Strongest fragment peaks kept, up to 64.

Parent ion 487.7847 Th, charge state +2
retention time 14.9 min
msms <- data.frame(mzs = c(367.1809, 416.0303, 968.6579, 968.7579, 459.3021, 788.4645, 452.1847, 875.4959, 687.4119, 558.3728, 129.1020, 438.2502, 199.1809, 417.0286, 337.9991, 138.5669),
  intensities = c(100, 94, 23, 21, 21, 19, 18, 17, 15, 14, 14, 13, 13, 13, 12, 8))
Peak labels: 459.3021 = y(4) | 558.3728 = y(5) +V | 687.4119 = y(6) +E | 788.4645 = y(7) +T | 875.4959 = y(8) +S | 438.2502 = y(8)^2
ID: VSTEVVKGR 99%
Modifications: none
Monoisotopic mass: 973.5556 Da
Error: -0.8 ppm
Matched intensity: 24%
Bond coverage: 5 of 8
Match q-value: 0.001
Organism: Spironucleus salmonicida
Observed mass: 973.555 Da
Residues whose order the peaks leave open: V6-R9

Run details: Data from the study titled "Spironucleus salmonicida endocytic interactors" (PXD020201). Species sampled: Spironucleus salmonicida. The study looks at the endocytic system of Giardia lamblia and related metamonads, including clathrin heavy chain (CHC) and light chain across lineages. For Spironucleus salmonicida, HA-tagged CHC interactors were identified by native (non-cross-linked) co-immunoprecipitation, with co-IPs from non-transgenic wild-type parasites as controls. The sample: extract: native anti-HA co-immunoprecipitation eluate. The digestion used trypsin. Measured on Orbitrap Fusion Lumos.